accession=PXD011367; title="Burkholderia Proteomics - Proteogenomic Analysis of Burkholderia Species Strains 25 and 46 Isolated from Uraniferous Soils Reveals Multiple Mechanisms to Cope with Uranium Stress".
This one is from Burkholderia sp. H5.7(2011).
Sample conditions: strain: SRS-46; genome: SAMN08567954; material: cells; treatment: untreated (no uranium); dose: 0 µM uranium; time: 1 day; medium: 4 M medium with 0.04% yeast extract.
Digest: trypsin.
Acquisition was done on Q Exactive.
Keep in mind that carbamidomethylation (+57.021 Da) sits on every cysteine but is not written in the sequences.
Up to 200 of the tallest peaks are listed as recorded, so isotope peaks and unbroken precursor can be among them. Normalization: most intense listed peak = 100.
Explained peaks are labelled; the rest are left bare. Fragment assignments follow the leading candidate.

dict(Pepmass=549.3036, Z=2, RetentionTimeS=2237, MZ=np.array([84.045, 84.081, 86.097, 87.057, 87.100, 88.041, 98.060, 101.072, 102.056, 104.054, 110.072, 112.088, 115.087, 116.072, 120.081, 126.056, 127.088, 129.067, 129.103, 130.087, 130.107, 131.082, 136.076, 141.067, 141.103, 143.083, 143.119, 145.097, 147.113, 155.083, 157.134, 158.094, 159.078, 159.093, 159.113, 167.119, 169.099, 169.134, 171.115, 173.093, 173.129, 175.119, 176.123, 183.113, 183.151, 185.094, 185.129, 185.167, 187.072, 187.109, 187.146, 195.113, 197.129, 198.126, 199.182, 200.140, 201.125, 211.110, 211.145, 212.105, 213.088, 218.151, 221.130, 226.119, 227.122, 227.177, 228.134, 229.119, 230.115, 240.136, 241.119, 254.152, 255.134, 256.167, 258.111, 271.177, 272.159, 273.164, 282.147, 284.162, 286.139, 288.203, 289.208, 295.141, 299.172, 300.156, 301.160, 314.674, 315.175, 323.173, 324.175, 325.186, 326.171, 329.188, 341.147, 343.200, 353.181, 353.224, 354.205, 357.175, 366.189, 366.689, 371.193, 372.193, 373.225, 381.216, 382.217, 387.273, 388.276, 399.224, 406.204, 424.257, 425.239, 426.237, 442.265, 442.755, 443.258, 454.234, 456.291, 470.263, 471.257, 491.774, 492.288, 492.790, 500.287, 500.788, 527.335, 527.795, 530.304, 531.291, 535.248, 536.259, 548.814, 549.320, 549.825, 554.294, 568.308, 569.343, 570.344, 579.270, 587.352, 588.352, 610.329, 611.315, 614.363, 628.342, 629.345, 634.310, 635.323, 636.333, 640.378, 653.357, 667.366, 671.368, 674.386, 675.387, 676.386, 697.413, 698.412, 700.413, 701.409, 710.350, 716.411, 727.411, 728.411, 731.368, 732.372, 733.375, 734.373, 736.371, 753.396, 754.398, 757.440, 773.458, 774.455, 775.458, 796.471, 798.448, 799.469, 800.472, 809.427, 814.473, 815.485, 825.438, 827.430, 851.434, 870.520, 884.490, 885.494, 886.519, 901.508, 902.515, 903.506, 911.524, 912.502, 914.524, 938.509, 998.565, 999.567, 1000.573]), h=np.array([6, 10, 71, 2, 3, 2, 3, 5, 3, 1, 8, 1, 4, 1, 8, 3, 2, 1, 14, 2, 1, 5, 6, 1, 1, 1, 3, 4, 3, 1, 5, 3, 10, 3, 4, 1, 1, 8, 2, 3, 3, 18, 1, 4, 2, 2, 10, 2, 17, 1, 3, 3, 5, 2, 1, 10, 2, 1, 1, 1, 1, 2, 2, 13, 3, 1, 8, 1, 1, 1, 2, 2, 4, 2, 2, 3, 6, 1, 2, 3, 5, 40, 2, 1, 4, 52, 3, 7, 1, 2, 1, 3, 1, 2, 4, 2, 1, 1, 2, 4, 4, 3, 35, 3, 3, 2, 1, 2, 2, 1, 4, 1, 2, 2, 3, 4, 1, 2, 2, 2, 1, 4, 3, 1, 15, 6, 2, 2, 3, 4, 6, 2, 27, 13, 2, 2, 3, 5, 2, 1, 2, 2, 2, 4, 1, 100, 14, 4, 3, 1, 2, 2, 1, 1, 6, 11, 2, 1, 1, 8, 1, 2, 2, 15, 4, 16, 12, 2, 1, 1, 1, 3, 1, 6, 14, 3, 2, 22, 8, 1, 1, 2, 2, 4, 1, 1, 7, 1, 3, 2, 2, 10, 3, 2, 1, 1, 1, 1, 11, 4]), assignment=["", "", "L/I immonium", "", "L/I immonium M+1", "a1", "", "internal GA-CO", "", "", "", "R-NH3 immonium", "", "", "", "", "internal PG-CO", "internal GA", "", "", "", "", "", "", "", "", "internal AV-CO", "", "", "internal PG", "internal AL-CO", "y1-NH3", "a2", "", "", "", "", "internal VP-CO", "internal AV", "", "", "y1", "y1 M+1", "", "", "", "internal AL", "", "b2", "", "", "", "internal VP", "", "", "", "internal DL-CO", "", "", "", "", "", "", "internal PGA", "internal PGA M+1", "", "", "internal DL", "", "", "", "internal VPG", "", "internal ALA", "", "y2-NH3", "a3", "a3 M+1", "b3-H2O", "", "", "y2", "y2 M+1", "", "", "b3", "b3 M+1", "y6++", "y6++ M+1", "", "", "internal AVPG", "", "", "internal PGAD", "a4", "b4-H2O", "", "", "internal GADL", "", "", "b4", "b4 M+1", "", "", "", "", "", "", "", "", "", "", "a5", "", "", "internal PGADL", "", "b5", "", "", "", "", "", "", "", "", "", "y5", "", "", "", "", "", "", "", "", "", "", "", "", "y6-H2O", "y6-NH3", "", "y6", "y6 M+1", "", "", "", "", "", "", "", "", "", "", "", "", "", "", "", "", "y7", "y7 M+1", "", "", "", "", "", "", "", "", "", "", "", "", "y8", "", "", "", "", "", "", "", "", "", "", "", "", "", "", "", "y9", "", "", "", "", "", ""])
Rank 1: DALAVPGADLR [secure]
Monoisotopic mass: 1096.5877 Da; Bonds covered: 7 of 10; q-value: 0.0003; Precursor neutral mass: 1096.593 Da
Probable second peptide in the scan: MKLLGATVVPVESGSR, 3+, precursor 548.64. Ions: b3 373.225, y4 406.204, y5 535.248, y7 731.368